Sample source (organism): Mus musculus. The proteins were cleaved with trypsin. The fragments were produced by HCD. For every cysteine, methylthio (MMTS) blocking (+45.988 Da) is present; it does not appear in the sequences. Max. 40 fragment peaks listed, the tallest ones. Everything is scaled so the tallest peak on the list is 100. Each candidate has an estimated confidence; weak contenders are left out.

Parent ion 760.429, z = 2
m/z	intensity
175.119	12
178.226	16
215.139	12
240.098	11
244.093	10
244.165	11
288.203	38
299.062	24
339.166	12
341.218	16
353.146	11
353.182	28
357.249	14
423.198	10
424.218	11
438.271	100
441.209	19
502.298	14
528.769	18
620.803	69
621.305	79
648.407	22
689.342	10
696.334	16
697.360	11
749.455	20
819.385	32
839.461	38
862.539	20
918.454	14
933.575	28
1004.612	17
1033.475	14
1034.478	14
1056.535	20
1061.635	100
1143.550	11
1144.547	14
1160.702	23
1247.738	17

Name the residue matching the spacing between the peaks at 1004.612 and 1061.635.
Between the peaks lies a gap of 57.023, matching glycine (G), for which the residue mass is 57.021.

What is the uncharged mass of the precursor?
A neutral mass of 1518.843 Da follows from (m/z − 1.00728) × 2.

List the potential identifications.
GSGASVGAALTPLPPPK
Confidence in the match: confident

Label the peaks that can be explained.
244.17 -> y2, 341.22 -> y3, 438.27 -> y4, 648.41 -> y6, 749.46 -> y7, 862.54 -> y8, 933.58 -> y9, 1004.61 -> y10, 1061.64 -> y11, 1160.70 -> y12, 1247.74 -> y13, 441.21 -> b6-H2O, 215.14 -> internal LT, 502.30 -> internal PLPPP

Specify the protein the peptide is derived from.
INO80 complex subunit E (Ino80e, D3Z3H0), residues 191 to 207.

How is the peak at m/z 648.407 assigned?
The ion y6 accounts for m/z 648.407: the last 6 residues (PLPPPK), charge 1+.

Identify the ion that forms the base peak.
The peak at m/z 438.271 is assigned to y4, which represents the last 4 residues (PPPK), charge 1+.